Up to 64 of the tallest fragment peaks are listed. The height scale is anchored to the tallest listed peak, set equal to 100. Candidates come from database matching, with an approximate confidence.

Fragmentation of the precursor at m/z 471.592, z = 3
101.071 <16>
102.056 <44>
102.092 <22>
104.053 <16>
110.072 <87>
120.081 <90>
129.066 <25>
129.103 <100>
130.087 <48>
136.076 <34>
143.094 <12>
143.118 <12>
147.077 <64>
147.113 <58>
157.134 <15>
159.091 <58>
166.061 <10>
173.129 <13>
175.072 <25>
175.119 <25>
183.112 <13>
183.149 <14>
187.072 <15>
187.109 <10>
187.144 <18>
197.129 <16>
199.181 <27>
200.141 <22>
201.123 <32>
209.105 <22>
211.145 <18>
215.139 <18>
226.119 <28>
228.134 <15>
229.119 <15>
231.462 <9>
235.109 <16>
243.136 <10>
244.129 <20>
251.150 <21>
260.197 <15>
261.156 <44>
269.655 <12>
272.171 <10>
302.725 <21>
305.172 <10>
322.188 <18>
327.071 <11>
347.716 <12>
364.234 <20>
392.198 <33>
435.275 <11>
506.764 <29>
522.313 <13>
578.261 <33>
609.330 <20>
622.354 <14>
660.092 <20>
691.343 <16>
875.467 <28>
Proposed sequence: SSLLHALLGEMNK
P(correct): 99%
Chemical formula: C61H105N17O19S
Theoretical neutral mass: 1411.7493 Da
Matched intensity: 48%
Bonds covered: 9 of 12
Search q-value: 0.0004
Stretches of unproven order: G9-E10
Labelled peaks: y1 +K 147.113, y2 +N 261.156, y3 +M 392.198, y5 +GE 578.261, y6 +L 691.343, y8 +AL 875.467, y9^2 +H 506.764, b2 +SS 175.072, b5^2 +LLH 269.655, b6 +A 609.330, b6^2 305.172, y1-H2O 129.103, y1-NH3 130.087, y2-NH3 244.129, a2 147.077, internal-LHA 322.188, internal-LLH 364.234, internal-LLHA 435.275, E immonium 102.056, M immonium 104.053, H immonium 110.072

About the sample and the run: Species in the dataset: Caenorhabditis elegans and Homo sapiens. The protein sample was treated with trypsin for digestion. The instrument in this experiment was Q Exactive HF; ions were fragmented by HCD.